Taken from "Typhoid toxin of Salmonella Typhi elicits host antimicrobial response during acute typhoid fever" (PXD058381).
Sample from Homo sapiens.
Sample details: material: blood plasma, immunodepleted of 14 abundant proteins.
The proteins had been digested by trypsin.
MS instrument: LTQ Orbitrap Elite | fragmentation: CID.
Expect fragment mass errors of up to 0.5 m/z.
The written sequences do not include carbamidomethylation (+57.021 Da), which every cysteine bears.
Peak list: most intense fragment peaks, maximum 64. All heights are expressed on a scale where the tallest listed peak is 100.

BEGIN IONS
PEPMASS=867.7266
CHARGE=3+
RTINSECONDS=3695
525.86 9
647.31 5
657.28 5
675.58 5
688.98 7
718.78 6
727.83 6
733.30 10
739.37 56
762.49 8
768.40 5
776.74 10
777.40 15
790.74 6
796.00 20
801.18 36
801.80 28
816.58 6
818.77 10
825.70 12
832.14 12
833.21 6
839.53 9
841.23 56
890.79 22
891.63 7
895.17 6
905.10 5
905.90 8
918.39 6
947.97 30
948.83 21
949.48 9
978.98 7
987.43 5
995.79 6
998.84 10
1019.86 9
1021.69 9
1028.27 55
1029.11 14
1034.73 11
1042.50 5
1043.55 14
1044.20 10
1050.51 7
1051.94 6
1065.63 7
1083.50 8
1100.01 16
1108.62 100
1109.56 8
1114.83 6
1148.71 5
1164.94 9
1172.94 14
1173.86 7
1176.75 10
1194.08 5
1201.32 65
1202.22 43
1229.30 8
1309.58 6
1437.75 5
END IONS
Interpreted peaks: 987.43 (y9); 675.58 (y12^2); 776.74 (y14^2); 841.23 (y15^2); 890.79 (y16^2); 947.97 (y17^2); 1028.27 (y18^2); 739.37 (y19^3); 1172.94 (y20^2); 1201.32 (y21^2); 801.18 (y21^3); 1050.51 (b9); 525.86 (b9^2); 727.83 (b13^2); 832.14 (y15-H2O^2)
Sequence: SLGECCDVEDSTTCFNAKGPLLK (secure)
Modified residues: only the fixed ones
Chemical formula: C107H173N29O40S3
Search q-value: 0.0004
Protein match: Vitamin D-binding protein (GC, P02774)
Taxon: Homo sapiens
Order not fixed by the main ion series: S1-L2, D10-S11, F15-K23